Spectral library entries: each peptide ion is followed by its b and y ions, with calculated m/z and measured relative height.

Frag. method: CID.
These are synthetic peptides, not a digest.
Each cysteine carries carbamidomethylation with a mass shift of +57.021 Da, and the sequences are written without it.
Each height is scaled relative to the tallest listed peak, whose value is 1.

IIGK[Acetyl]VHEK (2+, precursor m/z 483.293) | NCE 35
x 147.11 relInt 0.03 label y1
x 227.18 relInt 0.16 label b2
x 227.65 relInt 0.03 label b4^2
x 256.64 relInt 0.01 label y4^2
x 276.16 relInt 0.08 label y2
x 277.19 relInt 0.01 label b5^2
x 284.20 relInt 0.02 label b3
x 370.21 relInt 0.18 label y6^2
x 410.24 relInt 0.02 label b7^2
x 413.21 relInt 0.07 label y3
x 426.75 relInt 0.23 label y7^2
x 454.30 relInt 0.08 label b4
x 512.28 relInt 0.09 label y4
x 553.37 relInt 0.05 label b5
x 682.39 relInt 0.03 label y5
x 690.43 relInt 0.12 label b6
x 739.41 relInt 1.00 label y6
x 819.47 relInt 0.08 label b7
x 852.49 relInt 0.06 label y7

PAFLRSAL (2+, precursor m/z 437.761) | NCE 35
x 132.10 relInt 0.03 label y1
x 169.10 relInt 0.30 label b2
x 203.14 relInt 0.01 label y2
x 280.18 relInt 0.01 label y5^2
x 290.17 relInt 0.01 label y3
x 293.18 relInt 0.05 label b5^2
x 316.17 relInt 0.13 label b3
x 336.70 relInt 0.04 label b6^2
x 353.72 relInt 0.03 label y6^2
x 372.21 relInt 0.30 label b7^2
x 429.25 relInt 0.13 label b4
x 446.27 relInt 0.12 label y4
x 559.36 relInt 0.28 label y5
x 585.35 relInt 0.04 label b5
x 672.38 relInt 0.02 label b6
x 706.42 relInt 1.00 label y6
x 743.42 relInt 0.14 label b7
x 777.46 relInt 0.28 label y7

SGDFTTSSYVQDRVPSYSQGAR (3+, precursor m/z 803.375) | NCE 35
x 260.09 relInt 0.04 label b3
x 407.16 relInt 0.05 label b4
x 433.21 relInt 0.15 label y8^2
x 508.20 relInt 0.09 label b5
x 518.27 relInt 0.02 label y5
x 560.80 relInt 0.08 label y10^2
x 609.25 relInt 0.06 label b6
x 618.31 relInt 0.07 label y11^2
x 681.33 relInt 0.03 label y6
x 682.34 relInt 0.21 label y12^2
x 696.28 relInt 0.05 label b7
x 722.82 relInt 0.15 label b13^2
x 731.87 relInt 0.28 label y13^2
x 768.36 relInt 0.07 label y7
x 772.35 relInt 0.60 label b14^2
x 783.32 relInt 0.08 label b8
x 813.41 relInt 0.24 label y14^2
x 820.88 relInt 0.02 label b15^2
x 856.92 relInt 0.40 label y15^2
x 865.42 relInt 0.69 label y8
x 900.44 relInt 0.66 label y16^2
x 946.38 relInt 0.03 label b9
x 950.96 relInt 1.00 label y17^2
x 964.48 relInt 0.03 label y9
x 989.44 relInt 0.01 label b18^2
x 1001.48 relInt 0.90 label y18^2
x 1045.45 relInt 0.03 label b10
x 1053.47 relInt 0.01 label b19^2
x 1075.02 relInt 0.28 label y19^2
x 1132.53 relInt 0.05 label y20^2
x 1173.51 relInt 0.02 label b11
x 1288.53 relInt 0.02 label b12
x 1543.70 relInt 0.05 label b14

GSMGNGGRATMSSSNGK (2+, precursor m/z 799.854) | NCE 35
x 318.18 relInt 0.20 label y3
x 359.16 relInt 0.08 label b8^2
x 394.68 relInt 0.12 label b9^2
x 405.21 relInt 0.16 label y4
x 447.17 relInt 0.04 label b5
x 492.24 relInt 0.20 label y5
x 504.19 relInt 0.04 label b6
x 519.75 relInt 0.08 label y10^2
x 548.26 relInt 0.08 label y11^2
x 554.24 relInt 0.08 label b12^2
x 561.21 relInt 0.08 label b7
x 576.77 relInt 1.00 label y12^2
x 579.27 relInt 0.32 label y6
x 597.75 relInt 0.16 label b13^2
x 633.80 relInt 0.36 label y13^2
x 641.27 relInt 0.04 label b14^2
x 662.31 relInt 0.44 label y14^2
x 698.29 relInt 0.16 label b15^2
x 710.31 relInt 0.36 label y7
x 717.31 relInt 0.48 label b8
x 726.80 relInt 0.28 label b16^2
x 727.83 relInt 0.60 label y15^2
x 771.34 relInt 0.36 label y16^2
x 788.35 relInt 0.40 label b9
x 811.36 relInt 0.16 label y8
x 882.40 relInt 0.44 label y9
x 889.39 relInt 0.52 label b10
x 1020.43 relInt 0.32 label b11
x 1038.50 relInt 0.16 label y10
x 1095.52 relInt 0.20 label y11
x 1107.47 relInt 0.48 label b12
x 1152.54 relInt 0.24 label y12
x 1194.50 relInt 0.40 label b13
x 1266.59 relInt 0.20 label y13
x 1281.53 relInt 0.24 label b14
x 1323.61 relInt 0.12 label y14
x 1395.57 relInt 0.64 label b15
x 1452.60 relInt 0.20 label b16
x 1454.65 relInt 0.04 label y15

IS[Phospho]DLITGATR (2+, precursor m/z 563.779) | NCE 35
x 175.12 relInt 0.03 label y1
x 276.17 relInt 0.13 label y2
x 281.09 relInt 0.05 label b2
x 347.20 relInt 0.04 label y3
x 366.22 relInt 0.01 label y7^2
x 396.12 relInt 0.05 label b3
x 404.23 relInt 0.33 label y4
x 505.27 relInt 1.00 label y5
x 507.24 relInt 0.04 label y9^2
x 509.20 relInt 0.24 label b4
x 618.36 relInt 0.35 label y6
x 622.28 relInt 0.14 label b5
x 723.33 relInt 0.05 label b6
x 731.44 relInt 0.09 label y7
x 780.35 relInt 0.02 label b7
x 846.47 relInt 0.07 label y8
x 851.39 relInt 0.02 label b8
x 952.44 relInt 0.01 label b9
x 1013.47 relInt 0.04 label y9